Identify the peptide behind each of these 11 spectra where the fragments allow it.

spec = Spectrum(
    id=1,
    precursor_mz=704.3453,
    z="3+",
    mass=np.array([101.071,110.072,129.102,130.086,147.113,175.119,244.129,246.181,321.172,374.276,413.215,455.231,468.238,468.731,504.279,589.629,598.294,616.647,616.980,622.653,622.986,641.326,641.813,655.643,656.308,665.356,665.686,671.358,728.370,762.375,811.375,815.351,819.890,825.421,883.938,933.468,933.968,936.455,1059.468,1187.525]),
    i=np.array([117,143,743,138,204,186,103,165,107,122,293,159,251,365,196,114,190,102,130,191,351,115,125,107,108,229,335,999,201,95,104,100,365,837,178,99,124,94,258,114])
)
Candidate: unassigned

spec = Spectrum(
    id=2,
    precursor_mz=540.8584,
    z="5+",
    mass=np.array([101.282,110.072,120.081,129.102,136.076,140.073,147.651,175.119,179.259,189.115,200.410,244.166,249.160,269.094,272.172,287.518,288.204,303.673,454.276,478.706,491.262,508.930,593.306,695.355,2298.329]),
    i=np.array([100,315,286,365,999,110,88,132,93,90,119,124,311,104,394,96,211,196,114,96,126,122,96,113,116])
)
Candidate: none found

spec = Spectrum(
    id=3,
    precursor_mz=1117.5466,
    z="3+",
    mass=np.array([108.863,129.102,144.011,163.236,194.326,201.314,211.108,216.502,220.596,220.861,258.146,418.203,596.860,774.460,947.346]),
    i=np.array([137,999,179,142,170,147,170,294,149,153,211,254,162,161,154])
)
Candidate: unassigned

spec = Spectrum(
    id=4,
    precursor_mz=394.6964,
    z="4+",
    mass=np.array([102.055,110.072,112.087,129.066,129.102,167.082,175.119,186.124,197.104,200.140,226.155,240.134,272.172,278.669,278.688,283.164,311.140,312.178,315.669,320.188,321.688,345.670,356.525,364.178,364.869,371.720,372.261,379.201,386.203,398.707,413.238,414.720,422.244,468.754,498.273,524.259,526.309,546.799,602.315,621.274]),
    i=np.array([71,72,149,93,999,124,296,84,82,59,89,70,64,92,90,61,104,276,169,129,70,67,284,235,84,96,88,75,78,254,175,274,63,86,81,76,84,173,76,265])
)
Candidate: unidentified

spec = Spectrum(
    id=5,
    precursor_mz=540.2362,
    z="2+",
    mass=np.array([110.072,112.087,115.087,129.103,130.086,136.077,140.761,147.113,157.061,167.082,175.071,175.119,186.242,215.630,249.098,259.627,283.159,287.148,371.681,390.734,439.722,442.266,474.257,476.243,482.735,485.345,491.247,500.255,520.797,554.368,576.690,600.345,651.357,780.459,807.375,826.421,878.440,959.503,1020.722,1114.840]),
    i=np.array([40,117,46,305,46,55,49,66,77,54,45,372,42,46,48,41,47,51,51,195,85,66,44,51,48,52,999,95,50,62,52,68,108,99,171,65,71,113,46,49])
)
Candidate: not identified

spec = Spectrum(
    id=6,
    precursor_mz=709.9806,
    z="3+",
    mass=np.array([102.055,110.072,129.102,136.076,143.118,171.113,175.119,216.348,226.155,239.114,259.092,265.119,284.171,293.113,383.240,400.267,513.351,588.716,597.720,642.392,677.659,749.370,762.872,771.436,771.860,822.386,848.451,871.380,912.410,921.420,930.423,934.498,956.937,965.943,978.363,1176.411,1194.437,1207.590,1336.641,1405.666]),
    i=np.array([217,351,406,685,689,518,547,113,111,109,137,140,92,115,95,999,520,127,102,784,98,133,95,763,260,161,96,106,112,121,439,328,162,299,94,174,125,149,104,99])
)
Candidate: VASETHS(ph)EGSEYEELPKR 95%
Share of listed intensity explained: 87%
Fragment annotation:
- 175.119: y1
- 400.267: y3
- 513.351: y4
- 642.392: y5
- 771.436: y6
- 934.498: y7
- 1207.590: y10
- 1336.641: y11
- 871.380: y14^2+
- 171.113: b2
- 978.363: b9
- 1194.437: b11
- 597.720: b11^2+
- 383.240: y3-17
- 1405.666: y12-98
- 771.860: y13-98^2+
- 822.386: y14-98^2+
- 930.423: y16-98^2+
- 965.943: y17-98^2+
- 1176.411: b11-18
- 588.716: b11-18^2+
- 143.118: a2
- 226.155: int PK
- 239.114: int TH
- 259.092: int EE
- 265.119: int EY-28
- 293.113: int EY
- 102.055: imm E
- 110.072: imm H
- 136.076: imm Y

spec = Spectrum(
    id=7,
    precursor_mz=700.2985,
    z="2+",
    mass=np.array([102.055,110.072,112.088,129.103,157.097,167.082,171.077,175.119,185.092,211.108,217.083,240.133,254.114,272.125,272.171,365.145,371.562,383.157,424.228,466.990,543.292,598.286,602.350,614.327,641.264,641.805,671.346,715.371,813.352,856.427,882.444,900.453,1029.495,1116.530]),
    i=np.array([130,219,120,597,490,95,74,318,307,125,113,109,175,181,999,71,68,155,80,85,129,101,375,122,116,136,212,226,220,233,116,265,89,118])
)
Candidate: unknown

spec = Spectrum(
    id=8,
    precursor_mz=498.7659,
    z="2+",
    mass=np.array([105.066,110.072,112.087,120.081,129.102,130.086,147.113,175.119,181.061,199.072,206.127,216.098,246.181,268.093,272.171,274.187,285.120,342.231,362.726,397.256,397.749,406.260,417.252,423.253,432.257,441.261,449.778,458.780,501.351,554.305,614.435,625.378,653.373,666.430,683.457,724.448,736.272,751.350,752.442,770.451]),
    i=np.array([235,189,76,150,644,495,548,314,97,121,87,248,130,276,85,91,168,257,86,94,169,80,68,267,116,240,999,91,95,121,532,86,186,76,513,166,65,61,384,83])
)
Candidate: SQS(ph)LRVVK 99%
Share of listed intensity explained: 64%
Fragment annotation:
- 147.113: y1
- 246.181: y2
- 501.351: y4
- 614.435: y5
- 216.098: b2
- 751.350: b6
- 129.102: y1-18
- 130.086: y1-17
- 683.457: y6-98
- 342.231: y6-98^2+
- 406.260: y7-98^2+
- 199.072: b2-17
- 285.120: b3-98
- 554.305: b5-98
- 653.373: b6-98
- 752.442: b7-98
- 449.778: parent-98^2+
- 112.087: imm R-17

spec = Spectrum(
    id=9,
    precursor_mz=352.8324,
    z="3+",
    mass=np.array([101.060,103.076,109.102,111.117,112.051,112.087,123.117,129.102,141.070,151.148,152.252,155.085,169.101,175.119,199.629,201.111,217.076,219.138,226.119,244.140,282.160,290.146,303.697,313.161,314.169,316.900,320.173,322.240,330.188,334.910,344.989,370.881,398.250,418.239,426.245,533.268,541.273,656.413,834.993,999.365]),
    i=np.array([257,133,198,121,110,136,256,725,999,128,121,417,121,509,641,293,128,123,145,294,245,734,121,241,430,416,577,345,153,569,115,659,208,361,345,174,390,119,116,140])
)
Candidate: SRS(ph)IDKDR 85%; S(ph)RSIDKDR 10%
Share of listed intensity explained: 33%
Fragment annotation (first sequence):
- 175.119: y1
- 290.146: y2
- 418.239: y3
- 533.268: y4
- 244.140: b2
- 201.111: y3-17^2+
- 313.161: b3-98
- 426.245: b4-98
- 541.273: b5-98
- 320.173: parent-98^3+
- 112.087: imm R-17

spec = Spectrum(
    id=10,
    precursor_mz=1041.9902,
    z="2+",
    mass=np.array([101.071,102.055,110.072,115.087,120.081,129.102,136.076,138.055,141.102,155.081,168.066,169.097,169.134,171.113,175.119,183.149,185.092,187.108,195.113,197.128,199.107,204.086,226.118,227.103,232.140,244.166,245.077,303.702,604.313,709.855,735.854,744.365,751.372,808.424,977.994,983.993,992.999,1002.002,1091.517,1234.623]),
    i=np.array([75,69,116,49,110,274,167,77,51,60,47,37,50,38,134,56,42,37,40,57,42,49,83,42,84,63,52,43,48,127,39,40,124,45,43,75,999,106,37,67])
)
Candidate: none found

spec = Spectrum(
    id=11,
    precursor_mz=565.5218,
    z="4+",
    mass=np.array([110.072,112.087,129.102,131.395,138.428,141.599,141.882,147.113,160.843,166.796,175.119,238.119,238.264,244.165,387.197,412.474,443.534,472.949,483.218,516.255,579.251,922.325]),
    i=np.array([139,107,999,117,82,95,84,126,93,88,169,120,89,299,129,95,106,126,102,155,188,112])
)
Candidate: unidentified

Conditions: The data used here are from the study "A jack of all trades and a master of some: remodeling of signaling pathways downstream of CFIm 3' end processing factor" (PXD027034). This one is from Homo sapiens. Spectra were acquired on Q Exactive HF.